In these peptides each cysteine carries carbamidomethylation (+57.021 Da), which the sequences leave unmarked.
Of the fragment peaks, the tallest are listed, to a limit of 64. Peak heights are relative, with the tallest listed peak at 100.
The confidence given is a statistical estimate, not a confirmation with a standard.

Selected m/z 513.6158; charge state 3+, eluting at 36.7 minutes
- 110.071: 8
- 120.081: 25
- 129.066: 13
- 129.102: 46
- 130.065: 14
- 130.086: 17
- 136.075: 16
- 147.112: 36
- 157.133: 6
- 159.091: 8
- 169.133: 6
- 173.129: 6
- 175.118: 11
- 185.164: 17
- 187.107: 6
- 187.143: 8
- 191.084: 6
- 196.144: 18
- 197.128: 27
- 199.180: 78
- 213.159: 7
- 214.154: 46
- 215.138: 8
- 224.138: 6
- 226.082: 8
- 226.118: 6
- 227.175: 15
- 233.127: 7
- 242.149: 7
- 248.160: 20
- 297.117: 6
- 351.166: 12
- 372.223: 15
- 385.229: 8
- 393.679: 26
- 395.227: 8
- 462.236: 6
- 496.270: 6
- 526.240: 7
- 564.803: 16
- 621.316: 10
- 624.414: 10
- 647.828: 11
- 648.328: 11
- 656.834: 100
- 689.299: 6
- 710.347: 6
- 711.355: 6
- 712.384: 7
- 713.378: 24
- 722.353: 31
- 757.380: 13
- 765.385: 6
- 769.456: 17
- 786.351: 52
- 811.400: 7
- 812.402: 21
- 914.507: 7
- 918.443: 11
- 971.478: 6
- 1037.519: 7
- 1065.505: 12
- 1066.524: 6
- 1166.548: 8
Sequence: LIANRPNTYTFTK
Confidence: confident
Modified residues: none; Explained intensity: 43%; Backbone bonds with an ion: 8 of 12; Species: Nasonia vitripennis; Order taken from the database: N4-R5, P6-Y9
Fragment ions:
imm(F)	120.081
y(1)-H2O	129.102
y(1)-NH3	130.086
imm(Y)	136.075
y(1)	147.112
a(2)	199.180
b(2)	227.175
y(2)	248.160
y(3)	395.227
y(4)	496.270
y(10)^2+	621.316
y(11)-H2O^2+	647.828
y(11)-H2O^2+ iso1	648.328
y(11)^2+	656.834
y(12)^2+	713.378
y(8)	971.478

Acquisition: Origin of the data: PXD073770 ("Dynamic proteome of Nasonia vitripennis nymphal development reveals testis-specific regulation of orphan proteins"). In terms of species, the sample is from Nasonia vitripennis. Enzyme used for proteolysis: trypsin. Data acquired on Q Exactive HF.